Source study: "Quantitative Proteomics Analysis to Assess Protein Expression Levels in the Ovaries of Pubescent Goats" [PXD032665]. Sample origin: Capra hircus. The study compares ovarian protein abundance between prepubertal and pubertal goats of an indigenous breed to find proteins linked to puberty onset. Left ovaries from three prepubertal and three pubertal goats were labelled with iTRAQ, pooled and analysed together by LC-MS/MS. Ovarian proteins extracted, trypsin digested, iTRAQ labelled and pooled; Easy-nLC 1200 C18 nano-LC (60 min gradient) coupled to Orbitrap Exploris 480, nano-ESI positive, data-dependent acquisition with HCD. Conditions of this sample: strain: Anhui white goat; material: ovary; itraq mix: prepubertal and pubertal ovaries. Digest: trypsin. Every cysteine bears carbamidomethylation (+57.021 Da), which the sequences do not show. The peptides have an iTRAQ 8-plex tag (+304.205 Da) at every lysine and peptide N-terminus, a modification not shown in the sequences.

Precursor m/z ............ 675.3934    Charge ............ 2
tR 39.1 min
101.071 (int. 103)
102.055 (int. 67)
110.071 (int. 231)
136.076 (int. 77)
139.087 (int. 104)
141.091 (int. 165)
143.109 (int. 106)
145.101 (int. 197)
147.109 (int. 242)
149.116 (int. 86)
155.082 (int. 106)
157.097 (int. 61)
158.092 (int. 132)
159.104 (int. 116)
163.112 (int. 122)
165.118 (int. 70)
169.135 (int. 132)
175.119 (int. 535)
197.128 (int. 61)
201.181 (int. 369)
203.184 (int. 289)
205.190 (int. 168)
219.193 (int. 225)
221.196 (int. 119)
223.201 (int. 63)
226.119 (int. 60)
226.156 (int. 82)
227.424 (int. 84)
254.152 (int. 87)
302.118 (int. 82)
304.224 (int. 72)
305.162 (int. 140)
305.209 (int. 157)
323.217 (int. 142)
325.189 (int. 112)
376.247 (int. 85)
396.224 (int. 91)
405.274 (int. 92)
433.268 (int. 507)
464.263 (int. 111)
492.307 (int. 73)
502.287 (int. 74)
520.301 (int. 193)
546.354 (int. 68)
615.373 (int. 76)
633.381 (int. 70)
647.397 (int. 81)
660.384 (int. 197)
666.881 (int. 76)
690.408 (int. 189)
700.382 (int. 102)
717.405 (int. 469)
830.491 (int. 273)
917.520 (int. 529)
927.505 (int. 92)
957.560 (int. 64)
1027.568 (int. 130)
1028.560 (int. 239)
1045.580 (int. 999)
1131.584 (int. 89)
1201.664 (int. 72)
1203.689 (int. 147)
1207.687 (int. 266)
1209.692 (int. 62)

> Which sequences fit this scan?
QSIGPVAAFR
Reliability: 99%
Next best: n/a

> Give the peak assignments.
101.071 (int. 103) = imm. Q
102.055 (int. 67) = unassigned
110.071 (int. 231) = unassigned
136.076 (int. 77) = unassigned
139.087 (int. 104) = unassigned
141.091 (int. 165) = unassigned
143.109 (int. 106) = unassigned
145.101 (int. 197) = unassigned
147.109 (int. 242) = unassigned
149.116 (int. 86) = unassigned
155.082 (int. 106) = unassigned
157.097 (int. 61) = unassigned
158.092 (int. 132) = y1-NH3
159.104 (int. 116) = unassigned
163.112 (int. 122) = unassigned
165.118 (int. 70) = unassigned
169.135 (int. 132) = unassigned
175.119 (int. 535) = y1
197.128 (int. 61) = unassigned
201.181 (int. 369) = unassigned
203.184 (int. 289) = unassigned
205.190 (int. 168) = unassigned
219.193 (int. 225) = unassigned
221.196 (int. 119) = unassigned
223.201 (int. 63) = unassigned
226.119 (int. 60) = unassigned
226.156 (int. 82) = unassigned
227.424 (int. 84) = unassigned
254.152 (int. 87) = internal GPV
302.118 (int. 82) = unassigned
304.224 (int. 72) = unassigned
305.162 (int. 140) = y2-NH3
305.209 (int. 157) = unassigned
323.217 (int. 142) = unassigned
325.189 (int. 112) = internal GPVA
376.247 (int. 85) = unassigned
396.224 (int. 91) = unassigned
405.274 (int. 92) = a1
433.268 (int. 507) = b1
464.263 (int. 111) = y4
492.307 (int. 73) = a2
502.287 (int. 74) = b2-H2O
520.301 (int. 193) = b2
546.354 (int. 68) = unassigned
615.373 (int. 76) = b3-H2O
633.381 (int. 70) = b3
647.397 (int. 81) = unassigned
660.384 (int. 197) = y6
666.881 (int. 76) = p-NH3++
690.408 (int. 189) = b4
700.382 (int. 102) = y7-NH3
717.405 (int. 469) = y7
830.491 (int. 273) = y8
917.520 (int. 529) = y9
927.505 (int. 92) = unassigned
957.560 (int. 64) = b7
1027.568 (int. 130) = unassigned
1028.560 (int. 239) = unassigned
1045.580 (int. 999) = unassigned
1131.584 (int. 89) = unassigned
1201.664 (int. 72) = unassigned
1203.689 (int. 147) = unassigned
1207.687 (int. 266) = unassigned
1209.692 (int. 62) = unassigned

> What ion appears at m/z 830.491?
You are looking at y8 at m/z 830.491, which corresponds to the last 8 residues (IGPVAAFR), charge 1+.

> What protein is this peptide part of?
Acyl-CoA synthetase short-chain family member 3, mitochondrial (ACSS3, A0A452FSI0), residues 624 to 633 (shared; other genes: 1).